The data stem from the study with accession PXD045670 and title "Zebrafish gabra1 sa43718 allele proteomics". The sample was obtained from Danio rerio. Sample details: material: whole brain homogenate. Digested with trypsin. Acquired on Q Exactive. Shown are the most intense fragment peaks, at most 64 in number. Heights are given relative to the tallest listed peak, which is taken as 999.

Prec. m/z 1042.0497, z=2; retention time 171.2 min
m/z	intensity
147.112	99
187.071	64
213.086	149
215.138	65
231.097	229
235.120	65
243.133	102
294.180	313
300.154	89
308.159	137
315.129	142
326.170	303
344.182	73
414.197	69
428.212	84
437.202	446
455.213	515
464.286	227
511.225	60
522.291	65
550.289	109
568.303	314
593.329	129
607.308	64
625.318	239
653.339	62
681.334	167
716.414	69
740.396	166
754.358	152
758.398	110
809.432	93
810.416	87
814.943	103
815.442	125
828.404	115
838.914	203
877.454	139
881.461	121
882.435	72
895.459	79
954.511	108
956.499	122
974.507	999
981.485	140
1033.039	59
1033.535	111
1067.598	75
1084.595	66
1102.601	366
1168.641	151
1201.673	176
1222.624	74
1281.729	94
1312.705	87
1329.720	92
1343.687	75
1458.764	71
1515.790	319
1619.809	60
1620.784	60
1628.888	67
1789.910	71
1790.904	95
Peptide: IEIEDAMLTLSGQHSIIGR
Conf.: 90%
Modified residues: none; Elemental formula: C89H151N25O30S; Theoretical neutral mass: 2082.0779 Da; Error: +3.3 ppm; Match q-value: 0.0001; Measured neutral mass: 2082.085 Da
Ion assignments: y9 (954.511), y10 (1067.598), y11 (1168.641), y12 (1281.729), b2 (243.133), a2 (215.138), parent-H2O²⁺ (1033.039), parent-NH3²⁺ (1033.535)